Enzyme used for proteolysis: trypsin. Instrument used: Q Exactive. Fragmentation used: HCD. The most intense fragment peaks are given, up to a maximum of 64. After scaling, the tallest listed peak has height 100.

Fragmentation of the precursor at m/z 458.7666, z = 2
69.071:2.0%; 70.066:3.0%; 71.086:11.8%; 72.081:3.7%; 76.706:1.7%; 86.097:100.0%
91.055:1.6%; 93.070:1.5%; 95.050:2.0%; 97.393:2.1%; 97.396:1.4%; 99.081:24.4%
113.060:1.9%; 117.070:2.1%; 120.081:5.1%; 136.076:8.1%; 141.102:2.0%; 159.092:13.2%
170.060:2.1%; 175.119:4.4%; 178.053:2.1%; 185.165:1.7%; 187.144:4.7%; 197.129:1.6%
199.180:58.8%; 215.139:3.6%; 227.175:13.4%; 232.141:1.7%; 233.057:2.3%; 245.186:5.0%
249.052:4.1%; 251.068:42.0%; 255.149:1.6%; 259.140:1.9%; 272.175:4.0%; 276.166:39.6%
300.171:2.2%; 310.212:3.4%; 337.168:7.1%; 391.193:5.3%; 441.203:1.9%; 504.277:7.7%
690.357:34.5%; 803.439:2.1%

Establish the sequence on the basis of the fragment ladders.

At charge 2+, a precursor m/z of 458.7666 gives a neutral mass of 915.519 Da.

We read the y series from the C-terminus, starting from water plus a proton (19.018):
y1 175.119: +156.101 = R
y2 276.166: +101.047 = T
y3 391.193: +115.027 = D
y4 504.277: +113.084 = L/I
y5 690.357: +186.080 = W
y6 803.439: +113.082 = L/I
Intact peptide (MH+) less the final y ion: 113.09 = L/I

The matched sequence, IIWLDTR, has a theoretical mass of 915.518 Da. The steps do not tell L from I, so the letters chosen there are not shown by the ladders.

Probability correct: 0.99
Fragment assignments:
  86.097 imm L/I
  199.180 a_2
  276.166 y_2
  690.357 y_5
  227.175 b_2
  159.092 imm W
  504.277 y_4
  337.168 y_5-NH3^2
  391.193 y_3
  175.119 y_1
  272.175 int(IW-CO)
  300.171 int(IW)
  803.439 y_6
  259.140 y_2-NH3